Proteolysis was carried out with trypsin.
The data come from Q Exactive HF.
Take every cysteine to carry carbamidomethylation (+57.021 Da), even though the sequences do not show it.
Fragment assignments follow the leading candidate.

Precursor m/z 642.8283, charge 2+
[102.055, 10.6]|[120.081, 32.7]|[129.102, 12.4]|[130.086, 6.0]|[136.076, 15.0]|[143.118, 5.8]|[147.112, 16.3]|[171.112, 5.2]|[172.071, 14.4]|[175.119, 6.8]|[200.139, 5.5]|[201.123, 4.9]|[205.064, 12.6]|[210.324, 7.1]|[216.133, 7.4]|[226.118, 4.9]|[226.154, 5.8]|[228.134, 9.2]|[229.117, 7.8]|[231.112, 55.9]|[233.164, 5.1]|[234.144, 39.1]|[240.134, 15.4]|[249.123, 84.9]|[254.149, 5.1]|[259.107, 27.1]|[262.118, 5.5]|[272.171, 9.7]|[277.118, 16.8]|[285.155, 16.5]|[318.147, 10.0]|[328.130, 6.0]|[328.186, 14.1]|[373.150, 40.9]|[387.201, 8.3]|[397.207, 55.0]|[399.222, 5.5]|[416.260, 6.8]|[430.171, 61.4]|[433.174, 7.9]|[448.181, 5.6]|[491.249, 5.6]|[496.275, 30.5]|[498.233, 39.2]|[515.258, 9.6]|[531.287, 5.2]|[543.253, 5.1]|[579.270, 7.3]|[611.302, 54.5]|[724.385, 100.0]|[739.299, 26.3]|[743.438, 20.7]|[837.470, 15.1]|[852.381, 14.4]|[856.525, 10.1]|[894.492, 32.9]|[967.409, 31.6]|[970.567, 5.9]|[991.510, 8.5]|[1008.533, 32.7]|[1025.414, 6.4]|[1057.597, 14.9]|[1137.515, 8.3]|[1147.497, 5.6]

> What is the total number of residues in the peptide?
Residue count: 11.

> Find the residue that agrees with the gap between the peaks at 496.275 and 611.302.
The residue matching the gap of 115.027 is aspartate (D), residue mass 115.027.

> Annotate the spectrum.
147.112 = y1; 234.144 = y2; 397.207 = y3; 496.275 = y4; 611.302 = y5; 724.385 = y6; 837.470 = y7; 894.492 = y8; 1008.533 = y9; 277.118 = b2; 448.181 = b4; 129.102 = y1-H2O; 130.086 = y1-NH3; 216.133 = y2-H2O; 991.510 = y9-NH3; 259.107 = b2-H2O; 373.150 = b3-H2O; 430.171 = b4-H2O; 543.253 = b5-H2O; 102.055 = a1; 249.123 = a2; 143.118 = internal-GI-CO; 171.112 = internal-GI; 172.071 = internal-NG; 201.123 = internal-ID-CO; 229.117 = internal-ID; 262.118 = internal-FN; 285.155 = internal-NGI; 328.186 = internal-IDV; 399.222 = internal-GIID; 491.249 = internal-IDVY; 120.081 = immonium F; 136.076 = immonium Y

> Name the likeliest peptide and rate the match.
EFNGIIDVYSK
P(correct): 99%

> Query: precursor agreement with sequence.
The theoretical value, m/z 642.8272, yields a relative error of +1.8 ppm.